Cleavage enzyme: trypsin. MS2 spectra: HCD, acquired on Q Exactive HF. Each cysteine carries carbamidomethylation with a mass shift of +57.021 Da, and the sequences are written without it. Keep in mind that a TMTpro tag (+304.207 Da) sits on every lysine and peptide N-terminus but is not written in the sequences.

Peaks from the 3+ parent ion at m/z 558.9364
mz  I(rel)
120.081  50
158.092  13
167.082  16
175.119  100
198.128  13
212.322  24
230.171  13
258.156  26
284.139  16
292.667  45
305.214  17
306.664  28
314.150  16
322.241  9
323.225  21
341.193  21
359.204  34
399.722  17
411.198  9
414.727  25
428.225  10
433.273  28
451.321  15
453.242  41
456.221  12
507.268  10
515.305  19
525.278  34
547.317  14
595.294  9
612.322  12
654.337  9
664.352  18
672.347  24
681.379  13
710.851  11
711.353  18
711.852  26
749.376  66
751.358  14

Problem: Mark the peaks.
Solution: 175.119 (y1+ +R), 515.305 (y4+ +PSR), 258.156 (y4++), 433.273 (b1+ +Q), 547.317 (b2+ +N), 749.376 (b4+ +SD), 158.092 (y1-NH3+), 292.667 (y5-H3PO4++), 681.379 (y6-H3PO4+), 341.193 (y6-H3PO4++), 414.727 (y7-H3PO4++), 120.081 (F immonium), 305.214 (cleaved tag)

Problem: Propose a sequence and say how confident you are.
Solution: {"QNSDFPS(+79.97)PSRR": "almost certain, 99%"}

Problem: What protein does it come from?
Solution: Centromere protein L (Cenpl, Q3U3S3), residues 38 to 48.

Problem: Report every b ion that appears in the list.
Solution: b1, b2 and b4.